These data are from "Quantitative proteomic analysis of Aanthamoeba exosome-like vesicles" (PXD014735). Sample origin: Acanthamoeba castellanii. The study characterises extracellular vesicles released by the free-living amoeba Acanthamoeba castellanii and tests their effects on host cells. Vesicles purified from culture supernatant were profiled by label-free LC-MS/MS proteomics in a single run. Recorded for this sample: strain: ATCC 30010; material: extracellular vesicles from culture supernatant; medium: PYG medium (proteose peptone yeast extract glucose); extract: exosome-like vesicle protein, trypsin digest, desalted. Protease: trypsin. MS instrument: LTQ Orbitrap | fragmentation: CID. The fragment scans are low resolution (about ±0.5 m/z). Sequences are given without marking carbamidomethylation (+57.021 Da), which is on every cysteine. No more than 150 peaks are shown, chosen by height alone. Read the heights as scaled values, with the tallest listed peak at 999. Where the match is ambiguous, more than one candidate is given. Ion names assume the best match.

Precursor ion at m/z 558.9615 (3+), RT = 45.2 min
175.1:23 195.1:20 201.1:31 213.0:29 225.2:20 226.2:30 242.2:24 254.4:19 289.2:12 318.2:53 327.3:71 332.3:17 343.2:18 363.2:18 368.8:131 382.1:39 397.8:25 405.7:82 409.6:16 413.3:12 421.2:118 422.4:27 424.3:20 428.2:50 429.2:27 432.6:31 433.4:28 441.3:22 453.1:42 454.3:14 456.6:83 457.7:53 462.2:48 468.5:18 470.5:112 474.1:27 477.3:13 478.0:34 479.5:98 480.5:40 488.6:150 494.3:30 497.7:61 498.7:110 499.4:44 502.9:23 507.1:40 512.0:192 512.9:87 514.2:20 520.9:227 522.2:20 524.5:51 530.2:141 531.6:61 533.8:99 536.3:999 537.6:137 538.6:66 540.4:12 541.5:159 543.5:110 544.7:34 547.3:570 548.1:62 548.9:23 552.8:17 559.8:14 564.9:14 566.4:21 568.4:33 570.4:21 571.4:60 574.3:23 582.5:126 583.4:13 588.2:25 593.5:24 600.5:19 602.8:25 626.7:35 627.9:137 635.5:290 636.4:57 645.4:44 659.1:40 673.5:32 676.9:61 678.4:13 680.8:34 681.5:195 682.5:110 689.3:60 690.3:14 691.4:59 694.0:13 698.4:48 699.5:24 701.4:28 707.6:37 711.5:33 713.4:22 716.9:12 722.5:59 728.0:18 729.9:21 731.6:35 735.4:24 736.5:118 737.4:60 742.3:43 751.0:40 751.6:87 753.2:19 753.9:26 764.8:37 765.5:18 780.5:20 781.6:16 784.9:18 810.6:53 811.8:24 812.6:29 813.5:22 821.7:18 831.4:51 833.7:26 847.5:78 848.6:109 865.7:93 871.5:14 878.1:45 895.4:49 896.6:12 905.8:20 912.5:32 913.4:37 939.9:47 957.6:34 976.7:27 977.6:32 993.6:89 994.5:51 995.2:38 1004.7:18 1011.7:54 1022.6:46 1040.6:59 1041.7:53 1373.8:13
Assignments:
536.3: y4
635.5: y5 +V
736.5: y6 +T
368.8: y6²⁺
865.7: y7 +E
547.3: y9²⁺ +VE
226.2: b2 +KP
582.5: b5 +ELN
681.5: b6 +V
810.6: b7 +E
405.7: b7²⁺
470.5: b8²⁺ +E
1040.6: b9 +T
520.9: b9²⁺
570.4: b10²⁺ +V
627.9: b11²⁺ +D
751.0: b13²⁺ +FV
512.0: b9-H2O²⁺
327.3: a3
583.4: b5 isotope
636.4: y5 isotope
682.5: b6 isotope
737.4: y6 isotope
811.8: b7 isotope
Top hit: KPELNVEETVDFVR
Match probability: 99%
Alternatives: none close
Mass error: +0.1 ppm
Explained intensity: 43%
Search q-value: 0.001
Protein match: Proteasome subunit beta (ACA1_057790, L8GX50)
Organism: Acanthamoeba castellanii
Measured neutral mass: 1673.863 Da
Order not fixed by the main ion series: K1-P2, E3-N5, F12-V13